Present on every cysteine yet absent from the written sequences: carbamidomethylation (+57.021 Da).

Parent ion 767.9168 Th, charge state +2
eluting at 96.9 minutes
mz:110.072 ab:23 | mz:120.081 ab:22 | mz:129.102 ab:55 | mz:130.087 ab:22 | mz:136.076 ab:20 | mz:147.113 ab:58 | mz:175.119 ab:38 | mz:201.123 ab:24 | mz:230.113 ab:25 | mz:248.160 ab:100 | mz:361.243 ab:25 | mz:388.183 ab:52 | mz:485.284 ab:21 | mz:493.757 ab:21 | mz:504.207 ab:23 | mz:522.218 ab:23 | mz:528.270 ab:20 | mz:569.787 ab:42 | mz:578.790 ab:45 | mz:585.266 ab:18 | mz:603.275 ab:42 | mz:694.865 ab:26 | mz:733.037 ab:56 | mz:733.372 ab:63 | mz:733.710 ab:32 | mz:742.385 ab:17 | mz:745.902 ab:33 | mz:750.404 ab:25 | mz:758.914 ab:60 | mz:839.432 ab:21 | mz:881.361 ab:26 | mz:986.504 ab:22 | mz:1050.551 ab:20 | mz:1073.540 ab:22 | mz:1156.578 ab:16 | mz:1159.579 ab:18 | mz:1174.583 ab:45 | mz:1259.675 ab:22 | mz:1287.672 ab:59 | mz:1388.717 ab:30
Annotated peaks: 147.113 [y(1)] | 248.160 [y(2)] | 361.243 [y(3)] | 1050.551 [y(9)] | 230.113 [b(2)] | 485.284 [b(4)] | 839.432 [b(7)] | 986.504 [b(8)] | 493.757 [b(8)^2] | 1073.540 [b(9)] | 1174.583 [b(10)] | 1287.672 [b(11)] | 1388.717 [b(12)] | 694.865 [b(12)^2] | 129.102 [y(1)-H2O] | 130.087 [y(1)-NH3] | 528.270 [b(9)-H2O^2] | 1156.578 [b(10)-H2O] | 578.790 [b(10)-H2O^2] | 1259.675 [a(11)] | 758.914 [prec-H2O^2] | 120.081 [F immonium]
Interpretation: TQVRPEQFSTLTK [firm]
PTMs: none
Chemical formula: C67H111N19O22
Precursor error: +2.6 ppm
Share of listed intensity explained: 57%
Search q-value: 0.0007
Precursor neutral mass: 1533.819 Da

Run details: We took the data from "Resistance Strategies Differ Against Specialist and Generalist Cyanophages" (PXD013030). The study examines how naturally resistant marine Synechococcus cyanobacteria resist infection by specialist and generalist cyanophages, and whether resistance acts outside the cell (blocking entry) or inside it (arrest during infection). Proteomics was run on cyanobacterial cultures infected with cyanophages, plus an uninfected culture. Sample details: organism: Synechococcus; treatment: cyanophage infection. Protein cleavage by trypsin. Mass spectrometer Q Exactive, fragmentation HCD.